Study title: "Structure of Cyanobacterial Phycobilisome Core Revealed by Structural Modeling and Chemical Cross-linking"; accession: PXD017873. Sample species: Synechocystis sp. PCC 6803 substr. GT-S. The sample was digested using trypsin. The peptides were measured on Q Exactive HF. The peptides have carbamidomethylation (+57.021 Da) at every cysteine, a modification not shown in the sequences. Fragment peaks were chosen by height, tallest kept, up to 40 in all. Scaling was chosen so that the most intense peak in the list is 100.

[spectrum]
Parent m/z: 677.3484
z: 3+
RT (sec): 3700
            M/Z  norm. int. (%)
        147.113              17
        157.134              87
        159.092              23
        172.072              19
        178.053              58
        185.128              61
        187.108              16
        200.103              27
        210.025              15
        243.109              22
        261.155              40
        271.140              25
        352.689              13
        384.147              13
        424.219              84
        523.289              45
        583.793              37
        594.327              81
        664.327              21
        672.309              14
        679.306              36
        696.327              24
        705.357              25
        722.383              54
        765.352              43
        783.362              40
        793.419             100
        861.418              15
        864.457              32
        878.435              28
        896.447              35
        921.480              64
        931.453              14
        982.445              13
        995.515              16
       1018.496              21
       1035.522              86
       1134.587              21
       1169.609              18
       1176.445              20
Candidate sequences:
1. ALTD[-18.0106]NAQSLVNGAAQAVYNK: 60%
2. ALT[-18.0106]DNAQSLVNGAAQAVYNK: 20%
The fragments leave the site open.
Observed mass: 2029.023 Da
Interpreted peaks for the leading candidate:
mz,ion
147.11,y1
261.16,y2
424.22,y3
523.29,y4
594.33,y5
722.38,y6
793.42,y7
864.46,y8
921.48,y9
1035.52,y10
1134.59,y11
185.13,b2
696.33,b7
783.36,b8
896.45,b9
995.52,b10
705.36,y6-NH3
1018.50,y10-NH3
679.31,b7-NH3
765.35,b8-H2O
878.44,b9-H2O
157.13,a2
172.07,internal NG
200.10,internal AQ
243.11,internal NGA
271.14,internal VNG